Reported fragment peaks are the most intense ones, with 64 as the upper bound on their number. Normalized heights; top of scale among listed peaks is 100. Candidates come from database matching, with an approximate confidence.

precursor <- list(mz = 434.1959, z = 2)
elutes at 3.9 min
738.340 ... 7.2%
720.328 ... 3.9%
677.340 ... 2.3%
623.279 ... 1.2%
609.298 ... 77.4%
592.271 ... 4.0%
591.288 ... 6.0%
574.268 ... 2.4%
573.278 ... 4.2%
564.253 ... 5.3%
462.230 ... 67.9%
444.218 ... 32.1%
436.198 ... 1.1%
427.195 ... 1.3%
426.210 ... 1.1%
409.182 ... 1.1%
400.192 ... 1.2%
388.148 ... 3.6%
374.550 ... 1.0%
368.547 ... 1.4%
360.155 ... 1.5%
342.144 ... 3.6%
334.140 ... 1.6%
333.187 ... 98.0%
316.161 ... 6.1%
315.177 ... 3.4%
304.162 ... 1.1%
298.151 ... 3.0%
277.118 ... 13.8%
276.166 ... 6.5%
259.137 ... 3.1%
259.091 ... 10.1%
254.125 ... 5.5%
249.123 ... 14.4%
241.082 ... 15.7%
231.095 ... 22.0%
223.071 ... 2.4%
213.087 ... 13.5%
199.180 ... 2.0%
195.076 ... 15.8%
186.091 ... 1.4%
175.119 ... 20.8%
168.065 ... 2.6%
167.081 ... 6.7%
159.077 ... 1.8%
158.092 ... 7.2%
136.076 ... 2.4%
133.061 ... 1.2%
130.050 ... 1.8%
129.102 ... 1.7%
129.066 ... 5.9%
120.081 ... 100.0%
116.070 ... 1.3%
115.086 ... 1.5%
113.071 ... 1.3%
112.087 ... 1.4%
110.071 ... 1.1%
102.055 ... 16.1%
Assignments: 102.055 = a1; 112.087 = immonium R-NH3; 120.081 = immonium F; 158.092 = y1-NH3; 159.077 = internal GT; 175.119 = y1; 231.095 = a2; 241.082 = b2-H2O; 249.123 = internal EF-CO; 259.091 = b2; 259.137 = y2-NH3; 276.166 = y2; 277.118 = internal EF; 315.177 = y3-H2O; 316.161 = y3-NH3; 333.187 = y3; 334.140 = internal FEG; 388.148 = b3-H2O; 444.218 = y4-H2O; 462.230 = y4; 591.288 = y5-H2O; 592.271 = y5-NH3; 609.298 = y5; 720.328 = y6-H2O; 738.340 = y6
Shortlist:
1. EEFEGTR [99%]
Chemical formula: C36H54N10O15
Calculated monoisotopic mass: 866.3770 Da
Error: +0.3 ppm
Matched intensity: 84%
Backbone bonds with an ion: 6 of 6
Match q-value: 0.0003
Order not shown by the fragments: none

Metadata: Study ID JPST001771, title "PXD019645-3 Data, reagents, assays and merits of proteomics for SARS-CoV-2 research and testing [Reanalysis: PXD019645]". Sample conditions: material: cells. Digestion was done with trypsin. The mass spectrometer used for acquisition was Orbitrap Fusion Lumos.